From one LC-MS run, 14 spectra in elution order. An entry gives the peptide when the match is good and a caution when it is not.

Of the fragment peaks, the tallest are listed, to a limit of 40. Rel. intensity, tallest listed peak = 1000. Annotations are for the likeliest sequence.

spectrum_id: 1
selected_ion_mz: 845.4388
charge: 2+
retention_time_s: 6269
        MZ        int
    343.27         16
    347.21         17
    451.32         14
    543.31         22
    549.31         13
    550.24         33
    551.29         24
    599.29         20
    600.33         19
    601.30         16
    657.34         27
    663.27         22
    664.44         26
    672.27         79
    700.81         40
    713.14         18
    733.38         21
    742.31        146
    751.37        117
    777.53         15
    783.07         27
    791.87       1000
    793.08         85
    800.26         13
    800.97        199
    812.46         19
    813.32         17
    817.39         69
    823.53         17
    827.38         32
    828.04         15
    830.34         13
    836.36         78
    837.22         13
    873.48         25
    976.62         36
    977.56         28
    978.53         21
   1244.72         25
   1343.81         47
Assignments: 672.27 -> y7-NH3 | 836.36 -> precursor-H2O++ | 817.39 -> b5 | 1343.81 -> b10 | 657.34 -> b4 | 873.48 -> y9 | 1244.72 -> b9 | 543.31 -> b3 | 347.21 -> y4 | 343.27 -> b1
Proposed peptide: [TMT6plex]-LTVNC[Carbamidomethyl]PSDQVGTVA
Probability correct: 90%
Calculated monoisotopic mass: 1688.8606 Da | Bonds covered: 6 of 13 | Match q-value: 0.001 | Protein's organism: Paratrimastix pyriformis | Measured neutral mass: 1688.863 Da | Specificity: one end was not made by the enzyme

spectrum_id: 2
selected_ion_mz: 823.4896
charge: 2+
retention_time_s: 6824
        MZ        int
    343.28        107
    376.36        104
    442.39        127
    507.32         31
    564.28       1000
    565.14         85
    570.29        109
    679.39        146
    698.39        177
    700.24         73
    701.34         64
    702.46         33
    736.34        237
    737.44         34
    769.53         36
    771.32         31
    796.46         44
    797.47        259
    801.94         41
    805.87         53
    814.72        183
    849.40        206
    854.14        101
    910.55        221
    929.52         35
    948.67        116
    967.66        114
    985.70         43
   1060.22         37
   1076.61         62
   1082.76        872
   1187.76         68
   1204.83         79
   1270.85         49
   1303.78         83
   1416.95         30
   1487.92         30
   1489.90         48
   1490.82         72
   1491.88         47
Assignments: 564.28 -> y3 | 1082.76 -> b8 | 797.47 -> b5 | 736.34 -> y5 | 910.55 -> b6 | 849.40 -> y6 | 814.72 -> precursor-H2O++ | 698.39 -> b4 | 679.39 -> y4 | 442.39 -> b2 | 948.67 -> y7 | 967.66 -> b7 | 570.29 -> b3 | 343.28 -> b1 | 376.36 -> y1 | 565.14 -> y3 13C | 1303.78 -> y10 | 1204.83 -> y9 | 1187.76 -> y9-NH3 | 1076.61 -> y8 | 1270.85 -> b10 | 769.53 -> a5 | 737.44 -> y5 13C | 507.32 -> y2
Proposed peptide: [TMT6plex]-LVQQVLGN[Deamidated]GMK[TMT6plex]
Probability correct: 99%
Calculated monoisotopic mass: 1644.9639 Da | Bonds covered: 10 of 10 | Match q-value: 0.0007 | Protein's organism: Paratrimastix pyriformis | Measured neutral mass: 1644.965 Da

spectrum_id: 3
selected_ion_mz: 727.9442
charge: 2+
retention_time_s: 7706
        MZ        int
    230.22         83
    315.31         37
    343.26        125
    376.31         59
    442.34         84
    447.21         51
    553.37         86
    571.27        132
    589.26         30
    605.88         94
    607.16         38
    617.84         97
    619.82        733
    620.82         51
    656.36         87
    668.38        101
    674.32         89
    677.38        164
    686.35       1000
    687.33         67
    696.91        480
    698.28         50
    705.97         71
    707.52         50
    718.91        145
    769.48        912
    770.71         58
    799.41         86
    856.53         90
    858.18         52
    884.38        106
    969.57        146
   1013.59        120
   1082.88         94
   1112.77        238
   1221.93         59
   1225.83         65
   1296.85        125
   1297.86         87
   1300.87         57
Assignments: 686.35 -> b4 | 769.48 -> y7 | 619.82 -> b9++ | 1112.77 -> y10 | 969.57 -> b7 | 718.91 -> precursor-H2O++ | 571.27 -> b3 | 343.26 -> b1 | 1013.59 -> y9 | 884.38 -> y8 | 668.38 -> b4-H2O | 856.53 -> b6 | 656.36 -> y6 | 799.41 -> b5 | 553.37 -> b3-H2O | 442.34 -> b2 | 687.33 -> b4 13C | 376.31 -> y7-H2O++ | 315.31 -> a1
Proposed peptide: [TMT6plex]-LVEDIGLLRPT
Probability correct: 99%
Calculated monoisotopic mass: 1453.8707 Da | Bonds covered: 8 of 10 | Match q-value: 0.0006 | Protein's organism: Paratrimastix pyriformis | Measured neutral mass: 1453.874 Da | Specificity: one end was not made by the enzyme

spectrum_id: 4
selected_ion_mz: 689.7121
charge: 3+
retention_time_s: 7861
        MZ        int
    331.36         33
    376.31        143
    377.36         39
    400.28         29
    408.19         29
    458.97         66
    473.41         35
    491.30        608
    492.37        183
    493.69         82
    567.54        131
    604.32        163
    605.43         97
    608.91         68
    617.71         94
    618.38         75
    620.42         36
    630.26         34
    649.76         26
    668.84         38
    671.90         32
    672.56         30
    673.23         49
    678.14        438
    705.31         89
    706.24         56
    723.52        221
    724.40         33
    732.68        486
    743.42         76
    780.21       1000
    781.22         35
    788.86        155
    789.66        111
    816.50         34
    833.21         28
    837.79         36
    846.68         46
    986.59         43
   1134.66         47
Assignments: 780.21 -> b12-H2O++ | 491.30 -> y2 | 732.68 -> b11++ | 723.52 -> b11-H2O++ | 492.37 -> y2 13C | 604.32 -> y3 | 788.86 -> b12++ | 376.31 -> y1 | 567.54 -> b8++ | 617.71 -> b9++ | 705.31 -> y4 | 493.69 -> b7++ | 743.42 -> b5 | 608.91 -> b9-H2O++ | 846.68 -> b13++ | 986.59 -> b7 | 377.36 -> y1 13C | 473.41 -> y2-H2O | 816.50 -> y5-NH3 | 630.26 -> b4 | 331.36 -> b1 | 400.28 -> a2
Proposed peptide: [TMT6plex]-TPAMIN[Deamidated]QFTQTLDK[TMT6plex]
Probability correct: 80%
Alternatives: [TMT6plex]-TPAMINQ[Deamidated]FTQTLDK[TMT6plex] (confidence 20%)
Protein's organism: Paratrimastix pyriformis | Measured neutral mass: 2066.114 Da

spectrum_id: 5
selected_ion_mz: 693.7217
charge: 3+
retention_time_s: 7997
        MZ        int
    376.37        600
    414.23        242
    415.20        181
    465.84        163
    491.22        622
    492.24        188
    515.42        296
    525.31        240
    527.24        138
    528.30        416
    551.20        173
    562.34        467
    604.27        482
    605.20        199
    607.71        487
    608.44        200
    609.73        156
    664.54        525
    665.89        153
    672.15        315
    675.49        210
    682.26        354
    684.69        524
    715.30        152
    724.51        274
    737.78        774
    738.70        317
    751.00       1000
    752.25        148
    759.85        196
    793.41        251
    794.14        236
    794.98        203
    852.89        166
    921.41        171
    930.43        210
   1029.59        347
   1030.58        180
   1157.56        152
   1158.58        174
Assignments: 737.78 -> b11++ | 491.22 -> y2 | 376.37 -> y1 or y4++ | 664.54 -> b10++ | 607.71 -> b9++ | 604.27 -> y3 | 1029.59 -> b7 | 515.42 -> b7++ | 525.31 -> y7++ | 930.43 -> b6 | 605.20 -> y3 13C | 492.24 -> y2 13C | 1030.58 -> b7 13C | 921.41 -> y6 | 465.84 -> b6++ | 1157.56 -> b8
Proposed peptide: [TMT6plex]-LEDTELVQGLM[Oxidation]LDK[TMT6plex] picked at isotope +1
Probability correct: 99%
Calculated monoisotopic mass: 2077.1383 Da | Bonds covered: 7 of 13 | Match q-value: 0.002 | Protein's organism: Paratrimastix pyriformis | Measured neutral mass: 2078.143 Da (M+1 peak)

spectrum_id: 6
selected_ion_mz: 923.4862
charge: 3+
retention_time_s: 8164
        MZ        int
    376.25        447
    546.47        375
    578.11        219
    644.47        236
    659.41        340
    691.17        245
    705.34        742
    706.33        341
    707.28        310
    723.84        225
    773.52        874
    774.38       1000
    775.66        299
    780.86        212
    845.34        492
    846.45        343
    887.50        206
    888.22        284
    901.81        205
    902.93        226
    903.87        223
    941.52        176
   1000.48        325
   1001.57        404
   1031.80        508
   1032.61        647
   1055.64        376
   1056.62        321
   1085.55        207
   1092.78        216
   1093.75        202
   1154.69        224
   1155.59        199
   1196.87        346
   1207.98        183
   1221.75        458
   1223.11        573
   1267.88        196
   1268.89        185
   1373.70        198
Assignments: 774.38 -> y5 | 1031.80 -> y17++ | 376.25 -> y1 | 1055.64 -> b17++ | 546.47 -> y3 | 1196.87 -> b20++ | 659.41 -> y4 | 902.93 -> y14++ | 887.50 -> y6 | 1373.70 -> b11 | 941.52 -> b15++
Proposed peptide: [TMT6plex]-NFSESGNFGFGIQ[Deamidated]EHIDLGIK[TMT6plex]
Probability correct: 30%
Alternatives: [TMT6plex]-NFSESGN[Deamidated]FGFGIQEHIDLGIK[TMT6plex] (confidence 25%); [TMT6plex]-NFSESGNFGFGIQEHIDLGIK[TMT6plex] picked at isotope +1 (confidence 15%)
Measured neutral mass: 2767.437 Da

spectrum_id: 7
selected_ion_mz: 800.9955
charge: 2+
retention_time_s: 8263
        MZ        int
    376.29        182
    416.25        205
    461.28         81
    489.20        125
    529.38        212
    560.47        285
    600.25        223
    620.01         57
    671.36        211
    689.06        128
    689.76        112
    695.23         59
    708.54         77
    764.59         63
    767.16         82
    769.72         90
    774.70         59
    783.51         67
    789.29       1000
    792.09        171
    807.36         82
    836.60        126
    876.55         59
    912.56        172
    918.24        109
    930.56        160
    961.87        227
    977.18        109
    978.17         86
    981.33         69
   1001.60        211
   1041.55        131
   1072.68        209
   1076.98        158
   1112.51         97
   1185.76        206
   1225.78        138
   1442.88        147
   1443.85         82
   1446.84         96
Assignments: 560.47 -> y3 | 600.25 -> b3 | 529.38 -> b2 | 1001.60 -> y7 | 671.36 -> b4 | 1072.68 -> y8 | 1185.76 -> y9 | 416.25 -> b1 | 376.29 -> y1 | 912.56 -> b6 | 792.09 -> precursor-H2O++ | 930.56 -> y6 | 1225.78 -> b9 | 1041.55 -> b7 | 1112.51 -> b8
Proposed peptide: [TMT6plex]-WLAAQLQ[Deamidated]ALK[TMT6plex]
Probability correct: 98%
Calculated monoisotopic mass: 1599.9754 Da | Bonds covered: 8 of 9 | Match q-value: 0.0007 | Protein's organism: Paratrimastix pyriformis | Measured neutral mass: 1599.976 Da

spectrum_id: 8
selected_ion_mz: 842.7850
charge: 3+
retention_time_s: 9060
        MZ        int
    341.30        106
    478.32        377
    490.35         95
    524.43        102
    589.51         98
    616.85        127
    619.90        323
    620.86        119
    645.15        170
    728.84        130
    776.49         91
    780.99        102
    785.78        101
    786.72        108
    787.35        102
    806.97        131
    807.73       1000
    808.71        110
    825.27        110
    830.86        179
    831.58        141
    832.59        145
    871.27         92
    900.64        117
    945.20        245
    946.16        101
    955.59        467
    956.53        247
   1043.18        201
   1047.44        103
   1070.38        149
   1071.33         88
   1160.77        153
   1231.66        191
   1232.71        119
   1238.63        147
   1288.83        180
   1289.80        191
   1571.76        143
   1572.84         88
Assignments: 955.59 -> y9 | 478.32 -> y9++ | 619.90 -> y12++ | 956.53 -> y9 13C | 1231.66 -> b10 | 1288.83 -> b11 | 645.15 -> b11++ | 1160.77 -> b9 | 1070.38 -> y10 | 1238.63 -> y12 | 1571.76 -> b14 | 831.58 -> a6 | 728.84 -> b13++ | 1232.71 -> b10 13C | 786.72 -> b14++ | 341.30 -> y3-H2O | 1047.44 -> b8 | 524.43 -> b8++ | 1071.33 -> y10 13C | 1572.84 -> b14 13C
Proposed peptide: [TMT6plex]-TAVATWMGLAGPADPPSPAFLAR
Probability correct: 90%
Calculated monoisotopic mass: 2525.3304 Da | Bonds covered: 6 of 22 | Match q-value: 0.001 | Protein's organism: Paratrimastix pyriformis | Measured neutral mass: 2525.333 Da | Specificity: one end was not made by the enzyme

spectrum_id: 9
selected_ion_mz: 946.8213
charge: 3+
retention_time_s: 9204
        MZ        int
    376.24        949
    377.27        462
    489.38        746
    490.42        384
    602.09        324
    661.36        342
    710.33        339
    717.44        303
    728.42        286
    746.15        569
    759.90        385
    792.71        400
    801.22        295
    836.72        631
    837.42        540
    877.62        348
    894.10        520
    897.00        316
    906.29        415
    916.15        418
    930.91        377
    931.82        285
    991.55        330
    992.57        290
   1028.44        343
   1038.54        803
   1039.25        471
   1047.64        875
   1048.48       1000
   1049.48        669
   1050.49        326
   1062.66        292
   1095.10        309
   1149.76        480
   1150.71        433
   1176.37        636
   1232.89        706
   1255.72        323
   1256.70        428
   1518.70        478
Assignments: 1048.48 -> y7 | 376.24 -> y1 | 489.38 -> y2 | 1049.48 -> y7 13C | 746.15 -> b6 | 1149.76 -> y8 | 1150.71 -> y8 13C | 906.29 -> y14++ | 792.71 -> y12++ | 877.62 -> y5 | 661.36 -> y10++ | 710.33 -> b12++ | 991.55 -> y6 | 1255.72 -> b11 | 717.44 -> y4 | 801.22 -> b14-H2O++ | 728.42 -> b6-H2O
Proposed peptide: TLEEC[Carbamidomethyl]LPLADIYVTATGNC[Carbamidomethyl]DIIK[TMT6plex]
Probability correct: 99%
Calculated monoisotopic mass: 2837.4394 Da | Bonds covered: 12 of 22 | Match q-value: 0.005 | Protein's organism: Paratrimastix pyriformis | Measured neutral mass: 2837.442 Da

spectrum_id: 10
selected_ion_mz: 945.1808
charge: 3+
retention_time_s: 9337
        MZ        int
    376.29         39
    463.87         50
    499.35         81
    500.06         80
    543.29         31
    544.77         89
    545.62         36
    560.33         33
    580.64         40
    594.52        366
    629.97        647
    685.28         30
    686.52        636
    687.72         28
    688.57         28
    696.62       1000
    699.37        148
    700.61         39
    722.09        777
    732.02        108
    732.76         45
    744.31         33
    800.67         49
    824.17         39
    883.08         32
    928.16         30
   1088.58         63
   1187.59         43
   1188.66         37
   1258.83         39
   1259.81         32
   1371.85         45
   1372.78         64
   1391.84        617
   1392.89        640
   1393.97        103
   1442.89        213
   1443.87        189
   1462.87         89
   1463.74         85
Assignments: no assignments
Proposed peptide: no confident match
Measured neutral mass: 2832.521 Da

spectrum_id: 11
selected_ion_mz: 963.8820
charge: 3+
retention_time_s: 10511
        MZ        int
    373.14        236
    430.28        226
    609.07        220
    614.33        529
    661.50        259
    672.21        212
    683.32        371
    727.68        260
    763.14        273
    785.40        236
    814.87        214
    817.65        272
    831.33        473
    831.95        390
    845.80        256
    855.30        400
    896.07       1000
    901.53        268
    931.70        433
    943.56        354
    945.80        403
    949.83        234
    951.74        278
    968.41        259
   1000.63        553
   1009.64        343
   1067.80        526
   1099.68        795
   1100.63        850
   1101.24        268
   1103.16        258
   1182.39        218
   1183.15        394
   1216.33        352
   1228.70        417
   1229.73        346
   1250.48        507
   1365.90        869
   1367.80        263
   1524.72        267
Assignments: 896.07 -> b14++ | 1365.90 -> y12 | 1100.63 -> b18-H2O++ | 1099.68 -> y10 | 1000.63 -> y9 | 614.33 -> b4 | 1067.80 -> b8 | 1250.48 -> b21-H2O++ | 831.33 -> b13++ | 1228.70 -> y11 | 945.80 -> b15++ | 683.32 -> y12++ | 1229.73 -> y11 13C | 1009.64 -> b16++ | 951.74 -> b7-NH3 | 763.14 -> b12++ | 1524.72 -> b12 | 727.68 -> b5 | 845.80 -> y15-H2O++ or y15-NH3++ | 785.40 -> y7 | 373.14 -> y3 | 430.28 -> b2 | 672.21 -> y6
Proposed peptide: [TMT6plex]-SIALLQLVDENVHEVQSLVLSPTR
Probability correct: 99%
Calculated monoisotopic mass: 2888.6174 Da | Bonds covered: 12 of 23 | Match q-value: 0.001 | Protein's organism: Paratrimastix pyriformis | Measured neutral mass: 2888.624 Da | Specificity: one end was not made by the enzyme

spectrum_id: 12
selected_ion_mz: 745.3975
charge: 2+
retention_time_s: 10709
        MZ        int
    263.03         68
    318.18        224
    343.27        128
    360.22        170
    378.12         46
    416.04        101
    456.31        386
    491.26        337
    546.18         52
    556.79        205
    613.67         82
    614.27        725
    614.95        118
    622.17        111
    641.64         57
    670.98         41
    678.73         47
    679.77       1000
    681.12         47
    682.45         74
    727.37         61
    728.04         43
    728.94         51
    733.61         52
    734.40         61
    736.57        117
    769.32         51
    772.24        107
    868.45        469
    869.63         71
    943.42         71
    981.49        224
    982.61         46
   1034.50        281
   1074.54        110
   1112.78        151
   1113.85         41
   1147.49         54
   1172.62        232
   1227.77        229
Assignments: 868.45 -> b6 | 456.31 -> b2 | 491.26 -> y4-H2O | 1034.50 -> y9 | 1227.77 -> b9 | 981.49 -> b7 | 360.22 -> y3-H2O | 1112.78 -> b8 | 343.27 -> b1 | 736.57 -> precursor-H2O++ | 622.17 -> y5 | 682.45 -> b4 | 869.63 -> b6 13C | 263.03 -> y2 | 1147.49 -> y10 | 378.12 -> y3 | 982.61 -> b7 13C | 1113.85 -> b8 13C
Proposed peptide: [TMT6plex]-ILPEGELMDML
Probability correct: 99%
Calculated monoisotopic mass: 1488.7771 Da | Bonds covered: 7 of 10 | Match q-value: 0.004 | Protein's organism: Paratrimastix pyriformis | Measured neutral mass: 1488.780 Da | Specificity: one end was not made by the enzyme

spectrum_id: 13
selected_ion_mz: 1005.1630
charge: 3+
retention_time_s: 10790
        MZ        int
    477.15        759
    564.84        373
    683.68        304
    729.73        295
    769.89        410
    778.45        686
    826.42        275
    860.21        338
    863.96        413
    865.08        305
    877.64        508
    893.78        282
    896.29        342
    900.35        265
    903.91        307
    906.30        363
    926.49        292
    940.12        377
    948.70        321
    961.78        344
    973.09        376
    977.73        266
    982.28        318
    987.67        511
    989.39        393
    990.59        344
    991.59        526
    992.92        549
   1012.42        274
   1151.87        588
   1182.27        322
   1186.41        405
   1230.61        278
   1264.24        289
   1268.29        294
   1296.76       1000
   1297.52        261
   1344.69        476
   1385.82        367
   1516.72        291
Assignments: 1296.76 -> b8 | 877.64 -> y7 | 1344.69 -> y12 | 863.96 -> b13++ | 729.73 -> y13++ | 826.42 -> b12-H2O++ | 1012.42 -> b16++
Proposed peptide: [TMT6plex]-YPWC[Carbamidomethyl]EMAESATNGPTVLFLQ[Deamidated]ELAR
Probability correct: 50%
Measured neutral mass: 3012.467 Da

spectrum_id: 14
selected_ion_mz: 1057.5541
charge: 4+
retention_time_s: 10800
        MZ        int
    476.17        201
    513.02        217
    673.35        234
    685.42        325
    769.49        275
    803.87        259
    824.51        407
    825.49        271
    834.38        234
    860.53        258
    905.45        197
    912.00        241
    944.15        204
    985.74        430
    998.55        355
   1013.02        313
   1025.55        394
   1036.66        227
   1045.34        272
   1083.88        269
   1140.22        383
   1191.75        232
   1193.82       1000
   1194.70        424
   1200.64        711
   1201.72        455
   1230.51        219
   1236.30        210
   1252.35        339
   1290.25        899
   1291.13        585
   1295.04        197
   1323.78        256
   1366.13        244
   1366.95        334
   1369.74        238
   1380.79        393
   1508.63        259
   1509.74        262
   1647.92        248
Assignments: 1193.82 -> y8 | 1290.25 -> y21++ | 1194.70 -> y8 13C | 824.51 -> b15++ | 1025.55 -> y6 | 1380.79 -> b12 | 998.55 -> b19-H2O++ | 1366.95 -> b25++ | 769.49 -> b5 | 1083.88 -> b21-H2O++ | 1323.78 -> b11 | 1647.92 -> b15 | 1036.66 -> b8
Proposed peptide: [TMT6plex]-LAQLNGPLSEAGPLGPN[Deamidated]GPLGQAYWSTLPAINDFC[Carbamidomethyl]K[TMT6plex] picked at isotope +1
Probability correct: 80%
Measured neutral mass: 4226.187 Da (M+1 peak)

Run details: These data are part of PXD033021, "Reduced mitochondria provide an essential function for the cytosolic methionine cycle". The sample is from Paratrimastix pyriformis. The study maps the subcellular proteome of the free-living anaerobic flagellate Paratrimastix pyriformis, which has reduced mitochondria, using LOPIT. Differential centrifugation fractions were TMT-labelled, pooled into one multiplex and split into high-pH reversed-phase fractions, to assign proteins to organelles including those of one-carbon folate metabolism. enzyme=trypsin. The spectra come from Orbitrap Fusion, and fragmentation was by CID. Low-resolution MS/MS; allow 0.5 m/z on fragment masses.